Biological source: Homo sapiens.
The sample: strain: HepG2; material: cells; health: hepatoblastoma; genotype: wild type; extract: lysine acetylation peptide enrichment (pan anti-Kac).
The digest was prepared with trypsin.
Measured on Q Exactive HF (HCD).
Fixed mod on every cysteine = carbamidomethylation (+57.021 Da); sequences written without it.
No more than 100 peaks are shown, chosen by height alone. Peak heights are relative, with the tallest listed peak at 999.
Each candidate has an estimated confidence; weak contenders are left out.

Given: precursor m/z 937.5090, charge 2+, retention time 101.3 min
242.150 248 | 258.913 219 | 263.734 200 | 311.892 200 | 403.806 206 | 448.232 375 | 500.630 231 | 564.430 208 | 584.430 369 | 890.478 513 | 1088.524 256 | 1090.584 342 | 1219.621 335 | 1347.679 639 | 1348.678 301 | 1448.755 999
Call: ALAK[Acetyl]TGAESISLLELCR, 0.85
Modifications: acetylation on K4
Mass error: +3.0 ppm
From protein: Double-strand-break repair protein rad21 homolog (RAD21, O60216)
Protein positions: 570-586
Neutral mass: 1873.003 Da
Identified fragments:
ion	m/z
int. AK[Acetyl]	242.150
y3	448.232
y7	890.478
y9	1090.584
y10	1219.621
y12	1347.679
y12 13C	1348.678
y13	1448.755